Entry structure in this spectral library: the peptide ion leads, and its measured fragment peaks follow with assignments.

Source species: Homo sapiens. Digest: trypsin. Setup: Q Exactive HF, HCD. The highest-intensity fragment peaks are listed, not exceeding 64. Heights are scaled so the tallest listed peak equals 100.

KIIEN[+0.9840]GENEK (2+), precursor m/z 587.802
120.08 | 18.5
129.10 | 100.0 <y1-18>
130.09 | 8.6 <y1-17>
141.07 | 5.9
147.11 | 17.0 <y1>
154.09 | 2.7
159.08 | 4.7
160.04 | 4.1
175.12 | 14.6
186.12 | 7.6
187.07 | 5.4
192.01 | 6.1
197.16 | 12.5
200.14 | 3.0
205.38 | 3.3
205.40 | 3.7
210.03 | 2.8
224.18 | 2.7 <b2-18>
225.16 | 4.9 <b2-17>
226.12 | 4.9
228.13 | 7.7
240.13 | 4.9
242.15 | 2.7
242.19 | 7.0 <b2>
244.17 | 3.3
248.16 | 3.0
258.14 | 5.5 <y2-18>
260.20 | 7.5
276.16 | 2.9 <y2>
288.20 | 29.7
301.11 | 4.1 <internal GEN>
302.10 | 3.4 <internal EN[+0.9840]G>
304.01 | 5.1
311.17 | 7.5
312.92 | 4.8
329.18 | 5.7
332.23 | 5.1
345.21 | 5.3
355.27 | 2.8 <b3>
361.24 | 6.3
373.17 | 3.5 <y3-17>
381.88 | 3.6
390.20 | 6.0 <y3>
424.26 | 3.3
440.68 | 4.1
443.26 | 3.0
461.27 | 4.6
539.29 | 4.2
569.34 | 4.7
570.32 | 6.5
570.36 | 2.9
571.34 | 3.4
572.30 | 3.5
576.26 | 12.5 <y5>
579.29 | 4.8 <prec-17^2+>
590.31 | 9.2
660.28 | 2.7
661.35 | 10.0
691.29 | 6.9 <y6>
802.32 | 2.8 <y7-18>
808.42 | 3.6
820.33 | 15.1 <y7>
933.41 | 46.4 <y8>
1046.50 | 15.2 <y9>
Assignment confidence: 0.99